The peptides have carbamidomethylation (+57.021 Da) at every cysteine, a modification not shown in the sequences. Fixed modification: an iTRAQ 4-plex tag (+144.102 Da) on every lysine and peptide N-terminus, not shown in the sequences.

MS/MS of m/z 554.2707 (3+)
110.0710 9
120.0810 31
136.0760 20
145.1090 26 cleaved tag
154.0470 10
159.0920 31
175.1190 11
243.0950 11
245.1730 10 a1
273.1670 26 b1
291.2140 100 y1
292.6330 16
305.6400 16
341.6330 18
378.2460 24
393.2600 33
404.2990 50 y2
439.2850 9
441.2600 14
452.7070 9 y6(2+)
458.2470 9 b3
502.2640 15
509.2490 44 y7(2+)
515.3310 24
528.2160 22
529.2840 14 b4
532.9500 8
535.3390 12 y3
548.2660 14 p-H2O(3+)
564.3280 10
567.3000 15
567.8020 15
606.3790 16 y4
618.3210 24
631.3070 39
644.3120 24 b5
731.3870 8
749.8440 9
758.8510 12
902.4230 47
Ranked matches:
1) QNAADIMEAMLK with a calcium ion in place of two protons (+37.947 Da) (unlocalised)	fairly confident, 90%
Observed mass: 1659.790 Da

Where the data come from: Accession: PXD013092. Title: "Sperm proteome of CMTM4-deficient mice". Biological source: Mus musculus. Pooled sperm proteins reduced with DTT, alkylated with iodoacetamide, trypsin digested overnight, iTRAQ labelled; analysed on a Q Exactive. The sample: material: sperm; itraq mix: Cmtm4 knockout and wild type. Proteins were subjected to digestion with trypsin. MS used: Q Exactive.